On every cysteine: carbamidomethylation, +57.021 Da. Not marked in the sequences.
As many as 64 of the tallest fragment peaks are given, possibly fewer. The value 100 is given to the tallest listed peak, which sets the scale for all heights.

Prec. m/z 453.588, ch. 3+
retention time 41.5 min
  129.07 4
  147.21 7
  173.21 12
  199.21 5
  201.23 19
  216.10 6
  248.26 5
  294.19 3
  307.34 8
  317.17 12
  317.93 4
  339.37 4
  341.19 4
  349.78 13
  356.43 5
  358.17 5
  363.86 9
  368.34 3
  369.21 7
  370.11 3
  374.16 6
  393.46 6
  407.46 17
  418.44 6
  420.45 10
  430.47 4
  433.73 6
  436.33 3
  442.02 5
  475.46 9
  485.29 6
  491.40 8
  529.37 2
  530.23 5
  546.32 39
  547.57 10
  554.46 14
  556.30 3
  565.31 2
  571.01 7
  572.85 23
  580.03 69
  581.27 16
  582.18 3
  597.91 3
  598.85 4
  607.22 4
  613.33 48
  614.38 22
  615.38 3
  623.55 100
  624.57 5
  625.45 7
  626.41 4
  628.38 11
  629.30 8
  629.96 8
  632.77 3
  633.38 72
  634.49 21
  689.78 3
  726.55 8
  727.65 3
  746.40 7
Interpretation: ISVREPMQTGIK
Est. probability: 90%
Lower-ranked matches: SLPEWLSDRKK (prob. 10%)
Chemical formula: C58H103N17O18S
Theoretical neutral mass: 1357.7388 Da
Share of listed intensity explained: 37%
Backbone bonds with an ion: 6 of 11
Neutral mass: 1357.742 Da
Fragment ions for the leading candidate:
m/z 147.21: y1
m/z 173.21: a2
m/z 201.23: b2
m/z 317.17: y3
m/z 339.37: y6++
m/z 407.46: b7++
m/z 546.32: y5
m/z 580.03: y10++
m/z 623.55: y11++

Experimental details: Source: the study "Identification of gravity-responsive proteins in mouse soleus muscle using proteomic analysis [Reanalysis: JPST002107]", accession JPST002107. Sample: Mus musculus. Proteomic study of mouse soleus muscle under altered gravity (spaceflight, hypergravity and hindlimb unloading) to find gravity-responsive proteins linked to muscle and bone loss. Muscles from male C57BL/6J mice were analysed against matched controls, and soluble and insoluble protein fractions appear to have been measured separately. Conditions of this sample: strain: C57BL/6J; material: soleus muscle; treatment: spaceflight. Digest: trypsin. Mass spectrometer: LTQ Orbitrap Elite. Expect fragment mass errors of up to 0.5 m/z.